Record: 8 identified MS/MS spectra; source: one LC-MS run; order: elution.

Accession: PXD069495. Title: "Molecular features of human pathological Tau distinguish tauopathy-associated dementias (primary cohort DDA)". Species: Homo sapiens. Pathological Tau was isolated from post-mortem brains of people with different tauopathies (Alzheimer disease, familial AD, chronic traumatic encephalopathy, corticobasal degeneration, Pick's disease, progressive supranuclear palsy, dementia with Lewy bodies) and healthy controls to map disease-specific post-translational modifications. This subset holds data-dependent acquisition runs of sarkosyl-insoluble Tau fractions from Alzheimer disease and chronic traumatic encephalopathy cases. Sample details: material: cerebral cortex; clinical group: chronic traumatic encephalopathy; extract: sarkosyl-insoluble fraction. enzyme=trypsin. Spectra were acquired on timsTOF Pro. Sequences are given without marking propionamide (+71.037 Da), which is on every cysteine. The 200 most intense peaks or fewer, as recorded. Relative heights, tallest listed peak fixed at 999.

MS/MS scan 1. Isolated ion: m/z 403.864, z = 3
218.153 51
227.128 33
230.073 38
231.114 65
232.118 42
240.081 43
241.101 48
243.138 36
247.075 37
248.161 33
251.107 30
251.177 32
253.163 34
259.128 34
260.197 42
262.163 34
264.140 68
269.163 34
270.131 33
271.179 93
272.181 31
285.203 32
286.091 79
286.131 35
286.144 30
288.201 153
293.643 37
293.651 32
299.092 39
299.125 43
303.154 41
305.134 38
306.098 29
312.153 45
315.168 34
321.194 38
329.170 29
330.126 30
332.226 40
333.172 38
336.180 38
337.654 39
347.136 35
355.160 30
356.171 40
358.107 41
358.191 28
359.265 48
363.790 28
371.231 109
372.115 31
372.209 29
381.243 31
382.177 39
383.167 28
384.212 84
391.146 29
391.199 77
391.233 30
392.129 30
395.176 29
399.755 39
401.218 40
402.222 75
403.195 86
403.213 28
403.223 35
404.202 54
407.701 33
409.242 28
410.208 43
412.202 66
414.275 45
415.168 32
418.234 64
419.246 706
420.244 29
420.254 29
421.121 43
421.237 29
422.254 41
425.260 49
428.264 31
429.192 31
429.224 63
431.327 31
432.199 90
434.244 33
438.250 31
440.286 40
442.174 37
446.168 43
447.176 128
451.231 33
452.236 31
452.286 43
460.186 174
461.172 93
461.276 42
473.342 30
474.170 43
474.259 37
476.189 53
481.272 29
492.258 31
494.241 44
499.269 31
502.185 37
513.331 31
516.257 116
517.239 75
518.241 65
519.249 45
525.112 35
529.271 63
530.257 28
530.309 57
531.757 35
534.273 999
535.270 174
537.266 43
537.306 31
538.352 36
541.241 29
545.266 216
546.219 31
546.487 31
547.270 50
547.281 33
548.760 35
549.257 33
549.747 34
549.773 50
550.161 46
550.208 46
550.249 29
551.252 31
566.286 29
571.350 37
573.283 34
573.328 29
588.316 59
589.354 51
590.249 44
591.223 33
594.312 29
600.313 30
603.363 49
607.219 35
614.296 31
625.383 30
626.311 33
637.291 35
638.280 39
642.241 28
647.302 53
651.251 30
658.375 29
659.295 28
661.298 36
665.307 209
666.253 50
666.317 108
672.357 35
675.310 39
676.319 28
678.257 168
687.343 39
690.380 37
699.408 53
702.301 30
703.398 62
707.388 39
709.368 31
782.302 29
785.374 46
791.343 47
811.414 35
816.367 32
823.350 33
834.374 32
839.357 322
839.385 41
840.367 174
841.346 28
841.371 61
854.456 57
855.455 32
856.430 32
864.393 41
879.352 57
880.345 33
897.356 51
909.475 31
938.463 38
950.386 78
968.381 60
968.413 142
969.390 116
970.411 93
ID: LKECMDMLR
Est. probability: 99%
Close rivals: none found
Modified residues: only the fixed ones
Chemical formula: C49H88N14O15S3
Calculated monoisotopic mass: 1208.5716 Da
Share of listed intensity explained: 37%
Cleavages seen: 7 of 8
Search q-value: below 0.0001
Identified fragments: 288.201 y2; 419.246 y3; 534.273 y4; 665.307 y5; 839.357 y6; 968.413 y7; 548.760 y8(2+); 371.231 b3; 545.266 b4; 791.343 b6; 271.179 y2-17; 402.222 y3-17; 516.257 y4-18; 517.239 y4-17; 259.128 y4-17(2+); 647.302 y5-18; 950.386 y7-18; 476.189 y7-17(2+); 264.140 b4-18(2+); 659.295 b5-17; 247.075 int. MD; 421.121 int. CMD; 550.161 int. ECMD; 272.181 y2-17 M+1; 403.223 y3-17 M+1; 420.254 y3 M+1; 549.257 y8(2+) M+1; 666.317 y5 M+1; 840.367 y6 M+1; 841.371 y6 M+2

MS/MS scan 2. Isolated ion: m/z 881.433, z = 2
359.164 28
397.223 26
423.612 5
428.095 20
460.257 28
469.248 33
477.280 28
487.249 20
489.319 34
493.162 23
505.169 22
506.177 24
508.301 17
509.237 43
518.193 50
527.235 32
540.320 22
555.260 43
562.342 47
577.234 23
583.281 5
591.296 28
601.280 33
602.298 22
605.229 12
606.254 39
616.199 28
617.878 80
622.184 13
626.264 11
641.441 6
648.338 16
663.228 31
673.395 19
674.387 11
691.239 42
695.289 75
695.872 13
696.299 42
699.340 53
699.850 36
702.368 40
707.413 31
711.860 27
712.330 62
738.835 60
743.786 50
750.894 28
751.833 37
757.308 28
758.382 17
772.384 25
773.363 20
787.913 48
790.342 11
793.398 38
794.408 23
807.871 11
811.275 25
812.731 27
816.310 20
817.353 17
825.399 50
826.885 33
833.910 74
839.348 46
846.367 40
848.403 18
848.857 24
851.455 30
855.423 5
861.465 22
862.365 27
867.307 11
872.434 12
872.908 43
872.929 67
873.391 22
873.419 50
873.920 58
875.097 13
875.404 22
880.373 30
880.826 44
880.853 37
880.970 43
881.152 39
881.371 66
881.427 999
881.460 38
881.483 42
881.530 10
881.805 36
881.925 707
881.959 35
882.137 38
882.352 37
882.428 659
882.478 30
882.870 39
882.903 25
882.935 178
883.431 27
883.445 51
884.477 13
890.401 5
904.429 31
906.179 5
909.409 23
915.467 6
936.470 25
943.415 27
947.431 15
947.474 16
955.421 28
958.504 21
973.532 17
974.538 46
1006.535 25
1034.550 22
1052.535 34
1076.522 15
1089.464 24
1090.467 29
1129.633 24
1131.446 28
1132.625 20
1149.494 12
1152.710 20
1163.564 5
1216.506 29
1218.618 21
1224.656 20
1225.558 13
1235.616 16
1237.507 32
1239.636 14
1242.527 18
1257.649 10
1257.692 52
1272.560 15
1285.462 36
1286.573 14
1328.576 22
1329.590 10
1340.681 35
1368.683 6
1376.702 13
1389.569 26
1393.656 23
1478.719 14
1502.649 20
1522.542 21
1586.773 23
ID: CSQDQGVLASELAQNK
Est. probability: 90%
Close rivals: none found
Modified residues: only the fixed ones
Chemical formula: C71H120N22O28S
Calculated monoisotopic mass: 1760.8363 Da
Share of listed intensity explained: 5%
Cleavages seen: 5 of 15
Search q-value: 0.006
Identified fragments: 460.257 y4; 973.532 y9; 1129.633 y11; 1257.692 y12; 750.894 y14(2+); 505.169 b4; 772.384 y7-17; 616.199 b5-17; 955.421 b9-18; 872.434 parent-18(2+); 872.908 parent-17(2+)

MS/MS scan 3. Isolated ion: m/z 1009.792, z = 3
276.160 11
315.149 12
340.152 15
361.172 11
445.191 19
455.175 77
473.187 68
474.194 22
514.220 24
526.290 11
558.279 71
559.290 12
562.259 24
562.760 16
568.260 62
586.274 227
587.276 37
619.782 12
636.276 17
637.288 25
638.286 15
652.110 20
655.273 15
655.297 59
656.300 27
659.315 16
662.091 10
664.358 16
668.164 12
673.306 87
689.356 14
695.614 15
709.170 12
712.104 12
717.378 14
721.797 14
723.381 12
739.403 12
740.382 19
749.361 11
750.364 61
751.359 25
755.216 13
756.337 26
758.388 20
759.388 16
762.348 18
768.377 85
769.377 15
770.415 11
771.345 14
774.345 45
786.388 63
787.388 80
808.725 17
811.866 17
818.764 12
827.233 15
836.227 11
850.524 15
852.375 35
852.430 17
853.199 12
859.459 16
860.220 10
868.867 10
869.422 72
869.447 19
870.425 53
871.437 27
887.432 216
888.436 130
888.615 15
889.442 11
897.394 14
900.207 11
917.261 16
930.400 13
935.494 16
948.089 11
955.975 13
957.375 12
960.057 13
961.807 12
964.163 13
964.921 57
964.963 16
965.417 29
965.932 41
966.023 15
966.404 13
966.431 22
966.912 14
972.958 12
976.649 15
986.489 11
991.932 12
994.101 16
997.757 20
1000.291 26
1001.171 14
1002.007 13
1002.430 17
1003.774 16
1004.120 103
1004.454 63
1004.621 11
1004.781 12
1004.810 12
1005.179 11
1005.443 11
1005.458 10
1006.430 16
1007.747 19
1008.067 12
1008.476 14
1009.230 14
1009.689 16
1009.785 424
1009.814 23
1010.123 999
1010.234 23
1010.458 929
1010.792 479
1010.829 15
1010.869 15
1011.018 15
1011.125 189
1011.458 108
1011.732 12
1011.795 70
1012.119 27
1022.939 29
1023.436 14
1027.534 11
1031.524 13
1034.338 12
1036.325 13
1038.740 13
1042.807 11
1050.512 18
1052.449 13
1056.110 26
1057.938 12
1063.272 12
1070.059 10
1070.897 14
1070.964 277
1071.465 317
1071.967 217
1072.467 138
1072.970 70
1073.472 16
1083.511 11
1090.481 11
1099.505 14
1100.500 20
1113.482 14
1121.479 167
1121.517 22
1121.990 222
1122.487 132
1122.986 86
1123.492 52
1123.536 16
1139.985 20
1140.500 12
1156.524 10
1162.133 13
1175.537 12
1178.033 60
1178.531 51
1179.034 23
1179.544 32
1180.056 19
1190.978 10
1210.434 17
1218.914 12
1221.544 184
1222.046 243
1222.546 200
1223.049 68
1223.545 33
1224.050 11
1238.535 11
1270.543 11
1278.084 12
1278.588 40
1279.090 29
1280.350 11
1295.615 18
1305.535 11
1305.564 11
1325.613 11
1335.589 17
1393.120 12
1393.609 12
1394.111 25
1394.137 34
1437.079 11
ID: ELDDISLTPDPEPTHEDPNYLM(ox)ANER
Est. probability: 90%
Close rivals: none found
Modified residues: oxidation on M22
Chemical formula: C128H195N33O50S
Calculated monoisotopic mass: 3026.3451 Da
Share of listed intensity explained: 73%
Cleavages seen: 14 of 25
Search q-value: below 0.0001
Identified fragments: 636.276 y5; 749.361 y6; 1123.536 y9; 562.259 y9(2+); 1238.535 y10; 619.782 y10(2+); 964.921 y16(2+); 1070.964 y18(2+); 1121.479 y19(2+); 1178.033 y20(2+); 1221.544 y21(2+); 1278.084 y22(2+); 1335.589 y23(2+); 1393.120 y24(2+); 473.187 b4; 586.274 b5; 673.306 b6; 786.388 b7; 887.432 b8; 1099.505 b10; 1325.613 b12; 1139.985 b20(2+); 1305.564 b23(2+); 340.152 b3-18; 455.175 b4-18; 568.260 b5-18; 655.297 b6-18; 768.377 b7-18; 869.422 b8-18; 445.191 a4; 558.279 a5; 758.388 a7; 1003.774 parent-18(3+); 1004.120 parent-17(3+); 1009.785 parent(3+); 474.194 b4 M+1; 562.760 y9(2+) M+1; 587.276 b5 M+1; 656.300 b6-18 M+1; 759.388 a7 M+1; 769.377 b7-18 M+1; 870.425 b8-18 M+1; 871.437 b8-18 M+2; 888.436 b8 M+1; 889.442 b8 M+2; 965.417 y16(2+) M+1; 1004.454 parent-17(3+) M+1; 1004.781 parent-17(3+) M+2; 1010.123 parent(3+) M+1; 1010.458 parent(3+) M+2; 1010.792 parent(3+) M+3; 1071.465 y18(2+) M+1; 1071.967 y18(2+) M+2; 1072.467 y18(2+) M+3; 1121.990 y19(2+) M+1; 1122.487 y19(2+) M+2; 1122.986 y19(2+) M+3; 1178.531 y20(2+) M+1; 1179.034 y20(2+) M+2; 1179.544 y20(2+) M+3; 1222.046 y21(2+) M+1; 1222.546 y21(2+) M+2; 1223.049 y21(2+) M+3; 1393.609 y24(2+) M+1; 1394.111 y24(2+) M+2

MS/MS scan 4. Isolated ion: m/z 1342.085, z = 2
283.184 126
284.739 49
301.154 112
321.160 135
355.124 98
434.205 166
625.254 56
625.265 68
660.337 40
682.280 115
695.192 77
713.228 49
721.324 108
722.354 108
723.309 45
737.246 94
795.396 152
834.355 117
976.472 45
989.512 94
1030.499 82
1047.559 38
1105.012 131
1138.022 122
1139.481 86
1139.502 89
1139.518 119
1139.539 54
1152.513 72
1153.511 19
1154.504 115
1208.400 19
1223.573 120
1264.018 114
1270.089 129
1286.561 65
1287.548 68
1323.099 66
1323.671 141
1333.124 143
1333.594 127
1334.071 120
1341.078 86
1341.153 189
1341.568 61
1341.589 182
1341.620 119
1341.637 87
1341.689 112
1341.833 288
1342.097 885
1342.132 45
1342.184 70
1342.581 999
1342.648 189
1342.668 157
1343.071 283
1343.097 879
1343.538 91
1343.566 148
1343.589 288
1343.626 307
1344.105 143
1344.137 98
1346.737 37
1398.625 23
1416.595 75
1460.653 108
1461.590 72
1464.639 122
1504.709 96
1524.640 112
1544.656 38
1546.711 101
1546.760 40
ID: YAQDFGLVEEACFPYTGTDSPCK
Est. probability: 90%
Close rivals: none found
Modified residues: only the fixed ones
Chemical formula: C119H171N27O40S2
Calculated monoisotopic mass: 2682.1618 Da
Share of listed intensity explained: 9%
Cleavages seen: 8 of 22
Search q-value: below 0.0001
Identified fragments: 321.160 y2; 721.324 y6; 1139.502 y10; 1286.561 y11; 625.265 b5; 682.280 b6; 1152.513 b10; 1223.573 b11; 1544.656 b13; 1333.594 parent-17(2+); 1153.511 b10 M+1

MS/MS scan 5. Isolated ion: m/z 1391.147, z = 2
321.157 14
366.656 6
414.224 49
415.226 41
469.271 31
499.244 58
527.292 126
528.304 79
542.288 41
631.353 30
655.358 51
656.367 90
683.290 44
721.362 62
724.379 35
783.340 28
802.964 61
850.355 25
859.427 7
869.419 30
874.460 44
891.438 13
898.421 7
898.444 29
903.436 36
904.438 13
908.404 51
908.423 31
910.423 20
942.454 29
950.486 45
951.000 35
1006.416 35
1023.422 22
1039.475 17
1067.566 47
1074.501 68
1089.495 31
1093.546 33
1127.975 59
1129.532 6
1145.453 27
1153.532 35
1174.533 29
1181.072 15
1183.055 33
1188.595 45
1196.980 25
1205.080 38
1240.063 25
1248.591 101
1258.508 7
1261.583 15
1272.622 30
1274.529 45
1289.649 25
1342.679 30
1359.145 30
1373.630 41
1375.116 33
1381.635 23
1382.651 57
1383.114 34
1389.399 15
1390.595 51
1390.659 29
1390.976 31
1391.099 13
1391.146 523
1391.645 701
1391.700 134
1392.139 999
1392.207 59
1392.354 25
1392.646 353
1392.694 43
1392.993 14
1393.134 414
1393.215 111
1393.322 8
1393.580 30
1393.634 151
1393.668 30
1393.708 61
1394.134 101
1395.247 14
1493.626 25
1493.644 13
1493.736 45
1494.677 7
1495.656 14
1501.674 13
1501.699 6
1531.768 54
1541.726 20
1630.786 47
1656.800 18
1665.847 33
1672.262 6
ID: VWQIQSCSALTGEGVQDGMNWVCK
Est. probability: 90%
Close rivals: none found
Modified residues: only the fixed ones
Chemical formula: C119H185N33O38S3
Calculated monoisotopic mass: 2780.2720 Da
Share of listed intensity explained: 50%
Cleavages seen: 9 of 23
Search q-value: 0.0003
Identified fragments: 321.157 y2; 908.404 y7; 1023.422 y8; 1493.644 y13; 1127.975 y20(2+); 1248.591 y22(2+); 527.292 b4; 655.358 b5; 1074.501 b9; 1630.786 b15; 1006.416 y8-17; 1240.063 y22-17(2+); 724.379 b6-18; 898.421 b7-18; 1382.651 parent-17(2+); 1391.146 parent(2+); 1391.645 parent(2+) M+1; 1392.139 parent(2+) M+2; 1392.646 parent(2+) M+3

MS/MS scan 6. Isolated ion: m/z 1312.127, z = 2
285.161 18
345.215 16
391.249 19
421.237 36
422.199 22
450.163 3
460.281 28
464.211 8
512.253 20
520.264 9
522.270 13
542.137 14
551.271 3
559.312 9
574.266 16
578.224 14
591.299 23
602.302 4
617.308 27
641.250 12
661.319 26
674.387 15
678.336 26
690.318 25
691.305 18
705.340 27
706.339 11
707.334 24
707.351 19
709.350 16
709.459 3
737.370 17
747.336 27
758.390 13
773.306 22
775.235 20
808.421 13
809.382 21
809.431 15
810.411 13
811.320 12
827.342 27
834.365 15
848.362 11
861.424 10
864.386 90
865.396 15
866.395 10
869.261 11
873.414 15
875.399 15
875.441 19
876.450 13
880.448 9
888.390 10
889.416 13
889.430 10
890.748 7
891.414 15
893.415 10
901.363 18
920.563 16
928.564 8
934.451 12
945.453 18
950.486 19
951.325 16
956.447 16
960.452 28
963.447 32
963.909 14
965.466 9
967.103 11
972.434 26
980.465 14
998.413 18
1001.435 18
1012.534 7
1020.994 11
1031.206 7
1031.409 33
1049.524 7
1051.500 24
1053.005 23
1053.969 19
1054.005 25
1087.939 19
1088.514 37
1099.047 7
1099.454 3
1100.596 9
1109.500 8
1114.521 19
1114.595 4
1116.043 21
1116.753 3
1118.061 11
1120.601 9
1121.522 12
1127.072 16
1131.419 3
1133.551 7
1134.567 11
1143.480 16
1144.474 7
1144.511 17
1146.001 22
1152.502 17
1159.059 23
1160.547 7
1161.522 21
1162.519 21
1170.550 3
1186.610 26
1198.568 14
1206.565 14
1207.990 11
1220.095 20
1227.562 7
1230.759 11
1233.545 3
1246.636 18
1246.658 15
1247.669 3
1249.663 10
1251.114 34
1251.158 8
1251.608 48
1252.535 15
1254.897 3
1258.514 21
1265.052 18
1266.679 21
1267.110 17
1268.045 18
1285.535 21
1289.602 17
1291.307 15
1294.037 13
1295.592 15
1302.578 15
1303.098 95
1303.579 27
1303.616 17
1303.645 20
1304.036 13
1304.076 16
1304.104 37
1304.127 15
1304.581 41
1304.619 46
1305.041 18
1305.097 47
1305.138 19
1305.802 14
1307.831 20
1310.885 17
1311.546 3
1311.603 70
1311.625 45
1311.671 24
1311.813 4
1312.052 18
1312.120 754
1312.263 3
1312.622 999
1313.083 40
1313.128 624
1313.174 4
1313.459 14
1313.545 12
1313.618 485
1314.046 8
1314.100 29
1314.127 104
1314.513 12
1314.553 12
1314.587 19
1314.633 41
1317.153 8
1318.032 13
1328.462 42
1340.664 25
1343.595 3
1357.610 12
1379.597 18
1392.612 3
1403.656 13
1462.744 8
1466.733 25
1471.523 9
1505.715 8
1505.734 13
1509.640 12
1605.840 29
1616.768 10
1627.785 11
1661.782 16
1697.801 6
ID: GQVYAWGLDSDGQLGLVGSEECIR
Est. probability: 90%
Close rivals: none found
Modified residues: only the fixed ones
Chemical formula: C113H175N31O39S
Calculated monoisotopic mass: 2622.2384 Da
Share of listed intensity explained: 46%
Cleavages seen: 10 of 23
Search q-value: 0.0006
Identified fragments: 591.299 y4; 864.386 y7; 963.447 y8; 1133.551 y10; 1246.636 y11; 1053.005 y19(2+); 1088.514 y20(2+); 285.161 b3; 705.340 b6; 875.441 b8; 574.266 y4-17; 945.453 y8-18; 707.351 y13-18(2+); 1616.768 y15-17; 1161.522 y21-17(2+); 1303.098 parent-18(2+); 1303.616 parent-17(2+); 1312.120 parent(2+); 706.339 b6 M+1; 865.396 y7 M+1; 866.395 y7 M+2; 876.450 b8 M+1; 1312.622 parent(2+) M+1; 1313.128 parent(2+) M+2

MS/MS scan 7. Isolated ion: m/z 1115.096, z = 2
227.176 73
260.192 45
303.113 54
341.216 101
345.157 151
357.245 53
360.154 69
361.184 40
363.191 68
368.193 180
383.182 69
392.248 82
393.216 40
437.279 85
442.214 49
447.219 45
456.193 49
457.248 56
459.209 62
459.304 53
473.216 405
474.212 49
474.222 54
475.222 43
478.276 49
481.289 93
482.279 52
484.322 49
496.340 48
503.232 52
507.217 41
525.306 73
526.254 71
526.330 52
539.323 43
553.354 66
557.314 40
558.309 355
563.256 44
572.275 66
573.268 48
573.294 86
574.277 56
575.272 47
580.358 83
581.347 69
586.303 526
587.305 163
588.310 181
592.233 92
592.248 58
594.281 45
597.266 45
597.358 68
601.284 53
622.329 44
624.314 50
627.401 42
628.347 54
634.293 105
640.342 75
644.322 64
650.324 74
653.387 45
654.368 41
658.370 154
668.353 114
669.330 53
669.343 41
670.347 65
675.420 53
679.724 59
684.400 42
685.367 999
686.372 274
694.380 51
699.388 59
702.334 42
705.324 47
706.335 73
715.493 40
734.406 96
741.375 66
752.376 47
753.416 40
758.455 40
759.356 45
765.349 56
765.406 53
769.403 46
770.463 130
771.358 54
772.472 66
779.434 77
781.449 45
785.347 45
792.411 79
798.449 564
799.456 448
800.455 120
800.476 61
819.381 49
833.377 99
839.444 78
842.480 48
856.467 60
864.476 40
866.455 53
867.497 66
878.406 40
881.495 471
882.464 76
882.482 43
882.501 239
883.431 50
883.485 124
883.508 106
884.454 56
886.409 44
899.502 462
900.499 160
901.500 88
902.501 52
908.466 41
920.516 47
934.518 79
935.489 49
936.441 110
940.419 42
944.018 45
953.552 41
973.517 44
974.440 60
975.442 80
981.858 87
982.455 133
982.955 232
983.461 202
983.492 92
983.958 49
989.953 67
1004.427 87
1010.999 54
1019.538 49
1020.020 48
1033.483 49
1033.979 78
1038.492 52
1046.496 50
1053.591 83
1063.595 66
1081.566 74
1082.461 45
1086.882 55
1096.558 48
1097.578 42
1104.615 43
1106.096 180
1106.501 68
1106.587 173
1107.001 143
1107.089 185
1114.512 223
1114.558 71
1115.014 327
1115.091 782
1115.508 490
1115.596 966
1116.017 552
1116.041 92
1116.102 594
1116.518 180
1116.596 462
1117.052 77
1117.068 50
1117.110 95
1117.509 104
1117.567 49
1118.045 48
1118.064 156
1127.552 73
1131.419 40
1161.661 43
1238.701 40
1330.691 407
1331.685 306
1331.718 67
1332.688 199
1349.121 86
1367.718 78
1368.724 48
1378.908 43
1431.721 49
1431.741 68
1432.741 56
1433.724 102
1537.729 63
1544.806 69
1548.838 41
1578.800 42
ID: LGCQIVLTPELEGAEFTLPK
Est. probability: 90%
Close rivals: none found
Modified residues: only the fixed ones
Chemical formula: C101H165N23O31S
Calculated monoisotopic mass: 2228.1763 Da
Share of listed intensity explained: 46%
Cleavages seen: 9 of 19
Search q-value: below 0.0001
Identified fragments: 357.245 y3; 734.406 y6; 1330.691 y12; 1431.741 y13; 1544.806 y14; 345.157 b3; 473.216 b4; 586.303 b5; 685.367 b6; 798.449 b7; 899.502 b8; 1367.718 b12; 934.518 y17-17(2+); 456.193 b4-17; 668.353 b6-17; 881.495 b8-18; 882.464 b8-17; 558.309 a5; 1106.096 parent-18(2+); 1115.091 parent(2+); 303.113 int. CQ; 341.216 int. QIV; 474.222 b4 M+1; 587.305 b5 M+1; 686.372 b6 M+1; 799.456 b7 M+1; 800.455 b7 M+2; 882.501 b8-18 M+1; 883.508 b8-18 M+2; 900.499 b8 M+1; 901.500 b8 M+2; 902.501 b8 M+3; 1115.596 parent(2+) M+1; 1116.102 parent(2+) M+2; 1116.596 parent(2+) M+3; 1331.685 y12 M+1; 1332.688 y12 M+2; 1368.724 b12 M+1; 1432.741 y13 M+1

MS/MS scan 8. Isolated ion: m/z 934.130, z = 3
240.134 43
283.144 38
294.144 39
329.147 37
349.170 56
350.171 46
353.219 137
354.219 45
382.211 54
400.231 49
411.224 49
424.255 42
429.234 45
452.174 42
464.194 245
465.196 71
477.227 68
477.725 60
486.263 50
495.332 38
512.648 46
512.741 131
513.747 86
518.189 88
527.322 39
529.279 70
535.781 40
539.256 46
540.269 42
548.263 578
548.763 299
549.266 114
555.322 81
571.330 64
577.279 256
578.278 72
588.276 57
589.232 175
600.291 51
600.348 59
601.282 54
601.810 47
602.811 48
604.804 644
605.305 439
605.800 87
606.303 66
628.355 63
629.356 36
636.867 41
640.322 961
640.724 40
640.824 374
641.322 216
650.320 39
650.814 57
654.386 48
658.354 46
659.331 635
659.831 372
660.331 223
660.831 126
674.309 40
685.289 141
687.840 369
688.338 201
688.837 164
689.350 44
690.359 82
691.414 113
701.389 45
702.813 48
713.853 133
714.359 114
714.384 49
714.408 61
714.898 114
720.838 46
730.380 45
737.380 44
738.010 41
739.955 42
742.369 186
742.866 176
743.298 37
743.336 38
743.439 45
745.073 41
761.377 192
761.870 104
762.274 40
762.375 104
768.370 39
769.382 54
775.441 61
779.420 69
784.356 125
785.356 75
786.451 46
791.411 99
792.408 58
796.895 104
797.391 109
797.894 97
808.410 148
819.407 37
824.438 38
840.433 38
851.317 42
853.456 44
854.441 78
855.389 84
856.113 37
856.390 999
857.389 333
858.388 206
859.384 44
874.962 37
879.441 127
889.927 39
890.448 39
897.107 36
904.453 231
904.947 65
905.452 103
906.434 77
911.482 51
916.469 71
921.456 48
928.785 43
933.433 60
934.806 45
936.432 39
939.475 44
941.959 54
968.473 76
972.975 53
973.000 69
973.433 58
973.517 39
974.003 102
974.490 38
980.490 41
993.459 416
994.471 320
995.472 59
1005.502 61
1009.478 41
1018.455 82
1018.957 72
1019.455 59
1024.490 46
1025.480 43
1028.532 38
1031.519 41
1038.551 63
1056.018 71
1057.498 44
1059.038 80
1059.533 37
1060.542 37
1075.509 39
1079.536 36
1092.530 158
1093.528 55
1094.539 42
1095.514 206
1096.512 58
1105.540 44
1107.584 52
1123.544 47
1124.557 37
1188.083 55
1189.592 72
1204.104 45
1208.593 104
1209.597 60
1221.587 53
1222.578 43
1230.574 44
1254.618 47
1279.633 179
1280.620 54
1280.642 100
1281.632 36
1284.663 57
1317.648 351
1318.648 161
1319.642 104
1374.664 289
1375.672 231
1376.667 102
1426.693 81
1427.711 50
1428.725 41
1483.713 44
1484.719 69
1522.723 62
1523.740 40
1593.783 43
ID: M(ox)PGTDAPGIPAALAFGPQVSDTLLDCR
Est. probability: 98%
Close rivals: none found
Modified residues: oxidation on M1
Chemical formula: C121H194N32O40S2
Calculated monoisotopic mass: 2799.3572 Da
Share of listed intensity explained: 43%
Cleavages seen: 18 of 26
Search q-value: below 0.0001
Identified fragments: 349.170 y2; 464.194 y3; 577.279 y4; 690.359 y5; 791.411 y6; 906.434 y7; 993.459 y8; 1092.530 y9; 1317.648 y11; 659.331 y11(2+); 1374.664 y12; 687.840 y12(2+); 761.377 y13(2+); 796.895 y14(2+); 973.000 y18(2+); 518.189 b5; 589.232 b6; 743.298 b8; 856.390 b9; 1024.490 b11; 1095.514 b12; 1208.593 b13; 1279.633 b14; 1426.693 b15; 1483.713 b16; 1075.509 y9-17; 650.320 y11-18(2+); 650.814 y11-17(2+); 1031.519 b12-64; 240.134 int. PAA; 353.219 int. IPAA; 382.211 int. GPQV; 424.255 int. PAALA; 354.219 int. IPAA M+1; 465.196 y3 M+1; 578.278 y4 M+1; 659.831 y11(2+) M+1; 660.331 y11(2+) M+2; 660.831 y11(2+) M+3; 688.338 y12(2+) M+1; 688.837 y12(2+) M+2; 792.408 y6 M+1; 797.391 y14(2+) M+1; 797.894 y14(2+) M+2; 857.389 b9 M+1; 858.388 b9 M+2; 859.384 b9 M+3; 1093.528 y9 M+1; 1094.539 y9 M+2; 1096.512 b12 M+1; 1209.597 b13 M+1; 1280.642 b14 M+1; 1318.648 y11 M+1; 1319.642 y11 M+2; 1375.672 y12 M+1; 1376.667 y12 M+2; 1484.719 b16 M+1